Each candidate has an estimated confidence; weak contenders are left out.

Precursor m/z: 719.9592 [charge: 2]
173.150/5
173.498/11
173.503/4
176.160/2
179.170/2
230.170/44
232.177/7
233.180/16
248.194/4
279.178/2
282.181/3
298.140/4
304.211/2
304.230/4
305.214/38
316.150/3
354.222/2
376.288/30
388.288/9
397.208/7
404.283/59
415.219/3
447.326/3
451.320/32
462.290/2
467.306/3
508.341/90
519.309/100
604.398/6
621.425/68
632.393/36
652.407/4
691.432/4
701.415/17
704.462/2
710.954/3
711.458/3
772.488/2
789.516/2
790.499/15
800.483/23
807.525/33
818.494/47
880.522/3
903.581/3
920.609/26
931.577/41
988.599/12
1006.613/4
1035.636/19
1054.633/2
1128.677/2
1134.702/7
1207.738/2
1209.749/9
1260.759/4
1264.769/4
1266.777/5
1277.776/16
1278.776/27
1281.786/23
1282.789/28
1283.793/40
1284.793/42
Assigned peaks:
y1 +K(tmtpro)	451.320
y2 +G	508.341
y3 +L	621.425
y5 +SV	807.525
y6 +L	920.609
y7 +D	1035.636
b1 +(tmtpro)-V	404.283
b2 +D	519.309
b3 +L	632.393
b5 +SV	818.494
b6 +L	931.577
b7 +G	988.599
y5-H2O	789.516
y5-NH3	790.499
y6-NH3	903.581
b4-H2O	701.415
b5-H2O	800.483
a1	376.288
a3	604.398
prec-H2O++	710.954
internal-DLS-H2O	298.140
internal-DLS	316.150
internal-DLSV	415.219
whole tag	305.214
prec-H2O++ iso1	711.458
Peptide: (tmtpro)-VDLSVLGK(tmtpro)
Probability: 0.99
PTMs: a TMTpro tag on the N-terminus and a TMTpro tag on K8 | Elemental formula: C53[13C]14H117N11[15N]4O18 | Error: -0.9 ppm | Matched intensity: 66% | Bonds covered: 6 of 7 | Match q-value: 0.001 | Species: Rattus norvegicus

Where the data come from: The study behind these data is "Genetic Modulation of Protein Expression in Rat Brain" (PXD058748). Derived from Rattus norvegicus. Experimental condition: material: whole brain. Protein cleavage by trypsin. How were the spectra acquired? On Orbitrap Fusion, using HCD.